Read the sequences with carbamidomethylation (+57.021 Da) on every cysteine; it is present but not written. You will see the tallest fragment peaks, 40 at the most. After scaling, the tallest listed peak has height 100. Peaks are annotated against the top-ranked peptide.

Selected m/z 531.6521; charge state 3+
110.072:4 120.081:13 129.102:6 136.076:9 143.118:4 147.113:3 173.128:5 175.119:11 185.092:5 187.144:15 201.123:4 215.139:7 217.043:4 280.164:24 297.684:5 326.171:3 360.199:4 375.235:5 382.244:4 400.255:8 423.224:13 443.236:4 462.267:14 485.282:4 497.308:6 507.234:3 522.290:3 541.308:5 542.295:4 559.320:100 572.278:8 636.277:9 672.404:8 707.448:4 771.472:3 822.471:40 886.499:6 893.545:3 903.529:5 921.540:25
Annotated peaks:
y1 +R	175.12
y3 +LS	375.24
y4 +S	462.27
y5 +P	559.32
y5^2	280.16
y6 +L	672.40
y7 +V	771.47
y8 +D	886.50
b4	400.26
b5 +P	497.31
b6^2 +P	297.68
b7 +I	707.45
b8 +D	822.47
b9 +V	921.54
y5-H2O	541.31
y5-NH3	542.30
b4-H2O	382.24
b9-H2O	903.53
a9	893.55
int(SL-CO)	173.13
int(PS)	185.09
int(IT-CO)	187.14
int(SL)	201.12
int(IT)	215.14
int(PID)	326.17
int(PPID)	423.22
int(PPIDV)	522.29
Likeliest peptide: KGITPPIDVLPSLSR
Reliability: secure, 99%
Modifications: none
Chemical formula: C72H125N19O21
Calculated monoisotopic mass: 1591.9297 Da
Precursor error: +3.0 ppm
Explained intensity: 81%
Bond coverage: 10 of 14
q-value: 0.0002
Organism: Thermoclostridium stercorarium
Observed mass: 1591.934 Da

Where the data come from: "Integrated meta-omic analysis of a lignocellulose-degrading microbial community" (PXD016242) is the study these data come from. Cells separated from substrate by centrifugation, bead-beating lysis, SDS-PAGE with each lane cut into 16 slices, in-gel trypsin digestion, C18 desalting; nanoLC-MS/MS on Q Exactive, 90 min gradient, data-dependent top-10, label-free quantification. Recorded for this sample: organism: SEM1b microbial consortium (Ruminiclostridium thermocellum, Coprothermobacter proteolyticus, Methanothermobacter thermautotrophicus and others); material: cells from culture; medium: spruce cellulose medium; time: 23 h. Proteins were digested with trypsin. Instrument: Q Exactive (fragmentation by HCD).